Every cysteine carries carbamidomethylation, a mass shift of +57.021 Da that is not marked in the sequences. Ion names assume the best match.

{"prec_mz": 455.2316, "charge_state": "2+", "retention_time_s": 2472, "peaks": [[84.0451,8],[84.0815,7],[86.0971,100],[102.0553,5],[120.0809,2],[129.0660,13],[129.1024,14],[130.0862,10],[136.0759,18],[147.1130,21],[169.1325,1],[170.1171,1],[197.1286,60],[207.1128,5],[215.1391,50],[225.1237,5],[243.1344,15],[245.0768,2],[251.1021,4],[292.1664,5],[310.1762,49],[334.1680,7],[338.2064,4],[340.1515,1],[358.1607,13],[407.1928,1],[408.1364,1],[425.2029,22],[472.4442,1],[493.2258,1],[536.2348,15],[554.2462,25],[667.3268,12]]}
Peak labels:
147.1130 y1
310.1762 y2
425.2029 y3
554.2462 y4
667.3268 y5
334.1680 y5 2+
243.1344 b2
129.1024 y1-H2O
130.0862 y1-NH3
292.1664 y2-H2O
407.1928 y3-H2O
536.2348 y4-H2O
225.1237 b2-H2O
338.2064 b3-H2O
102.0553 a1
215.1391 a2
245.0768 int ED
340.1515 int LED-H2O
358.1607 int LED
84.0451 immonium E-H2O
84.0815 immonium K-NH3
86.0971 immonium L/I
136.0759 immonium Y
Best candidate: EILEDYK
Confidence: very high, 99%
PTMs: none
Explained intensity: 82%
Bond coverage: 5 of 6
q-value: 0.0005
Protein: DNA protection during starvation protein (dps, P43313)
Position in protein: 94-100
Measured neutral mass: 908.449 Da

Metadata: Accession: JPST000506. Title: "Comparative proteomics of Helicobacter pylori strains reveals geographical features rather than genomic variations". Experimental condition: organism: Helicobacter pylori. Protease for the digest: trypsin.